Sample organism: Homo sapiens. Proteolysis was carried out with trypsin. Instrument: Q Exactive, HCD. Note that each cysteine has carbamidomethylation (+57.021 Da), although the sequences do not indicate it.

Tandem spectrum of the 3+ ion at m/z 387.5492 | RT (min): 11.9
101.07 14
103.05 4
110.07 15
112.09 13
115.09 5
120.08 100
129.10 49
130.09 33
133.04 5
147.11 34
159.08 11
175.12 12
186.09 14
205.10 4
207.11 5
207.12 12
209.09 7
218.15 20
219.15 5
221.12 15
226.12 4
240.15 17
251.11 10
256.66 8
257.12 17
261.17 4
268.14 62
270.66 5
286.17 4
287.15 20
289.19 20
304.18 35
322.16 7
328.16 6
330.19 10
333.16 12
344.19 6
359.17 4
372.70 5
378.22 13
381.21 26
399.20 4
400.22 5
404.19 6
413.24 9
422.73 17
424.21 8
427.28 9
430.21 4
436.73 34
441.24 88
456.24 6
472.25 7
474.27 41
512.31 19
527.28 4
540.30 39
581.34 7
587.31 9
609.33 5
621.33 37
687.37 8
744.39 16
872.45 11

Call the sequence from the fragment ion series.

Precursor at m/z 387.5492 and 3+, hence neutral mass 1159.626 Da.

The y ions, taken from the C-terminus, build up from water plus a proton (19.018):
y1 147.11: +128.09 = K
y2 218.15: +71.04 = A
y3 289.19: +71.04 = A
y5 474.27: +185.08 = a gap, perhaps A + N, or G + Q
y6 621.33: +147.06 = F
Whole peptide (MH+) minus the last y ion: 539.30 = a gap, not read here

The b series goes from the N-terminus, and its starting value is a proton (1.007):
b2 304.18: +303.17 = a gap, perhaps F + R
b3 441.24: +137.06 = H
b4 540.30: +99.06 = V
b5 687.37: +147.07 = F
b6 744.39: +57.02 = G
b7 872.45: +128.06 = Q
Interval from the last b ion to the full peptide (MH+ less H2O): 270.17 = a gap, not read here

Reading, N- to C-terminus: [303.17 Da]HVFGQAAK (unresolved stretches are given as masses).

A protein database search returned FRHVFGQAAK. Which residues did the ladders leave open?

FR weighs 303.170, for the gap of 303.17.
Calculated mass 1159.625 Da; observed 1159.626 Da.

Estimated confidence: very strong, 99%
Peaks accounted for: y1 147.11, y2 218.15, y3 289.19, y5 474.27, y6 621.33, b2 304.18, b3 441.24, b3^2 221.12, b4 540.30, b4^2 270.66, b5 687.37, b5^2 344.19, b6 744.39, b6^2 372.70, b7 872.45, b7^2 436.73, b8^2 472.25, y1-H2O 129.10, y1-NH3 130.09, y4-NH3 400.22, b2-H2O 286.17, b2-NH3 287.15, b3-NH3 424.21, a3 413.24, a4 512.31, internal GQ 186.09, internal FG 205.10, internal GQA 257.12, internal GQAA 328.16, internal FGQ 333.16, internal FGQA 404.19, immonium Q 101.07, immonium H 110.07, immonium R-NH3 112.09, immonium F 120.08